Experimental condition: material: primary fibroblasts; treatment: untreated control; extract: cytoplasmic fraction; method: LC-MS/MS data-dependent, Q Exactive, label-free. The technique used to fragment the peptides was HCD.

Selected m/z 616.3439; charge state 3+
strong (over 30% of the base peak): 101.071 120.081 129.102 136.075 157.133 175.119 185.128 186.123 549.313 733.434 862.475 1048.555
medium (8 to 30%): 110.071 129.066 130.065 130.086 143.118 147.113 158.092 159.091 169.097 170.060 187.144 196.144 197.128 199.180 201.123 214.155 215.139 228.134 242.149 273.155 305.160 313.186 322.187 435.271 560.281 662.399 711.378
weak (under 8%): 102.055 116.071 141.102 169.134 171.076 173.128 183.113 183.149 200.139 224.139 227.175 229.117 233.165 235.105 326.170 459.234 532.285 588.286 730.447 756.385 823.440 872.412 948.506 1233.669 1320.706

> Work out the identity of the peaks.
101.07 is Imm-Q, 102.06 is Imm-E, 120.08 is Imm-F, 157.13 is a2, 158.09 is y1-NH3, 159.09 is Imm-W, 175.12 is y1, 185.13 is b2, 186.12 is int. GK, 187.14 is int. IT-CO, 197.13 is int. IT-H2O, 200.14 is int. IN-CO, 214.16 is int. IQ-CO, 215.14 is int. IT, 228.13 is int. IN, 242.15 is int. IQ, 273.16 is int. SGK, 305.16 is y2-NH3, 313.19 is b3, 322.19 is y2, 435.27 is y3, 459.23 is int. SGKW, 532.29 is y4-NH3, 549.31 is y4, 662.40 is y5, 711.38 is y12²⁺, 733.43 is y6, 823.44 is y14-NH3²⁺, 862.48 is y7, 1048.56 is y8, 1233.67 is y10, 1320.71 is y11

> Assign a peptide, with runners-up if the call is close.
#1 AIQITSGKWEAINIFR (confidence 99%)

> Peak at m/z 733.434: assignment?
The annotation at m/z 733.434 is y6, which stands for the last 6 residues (AINIFR), charge 1+.

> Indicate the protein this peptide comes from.
Prolyl endopeptidase FAP (FAP, Q12884), residues 387 to 402.

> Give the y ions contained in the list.
y1, y2, y3, y4, y5, y6, y7, y8, y10, y11 and y12.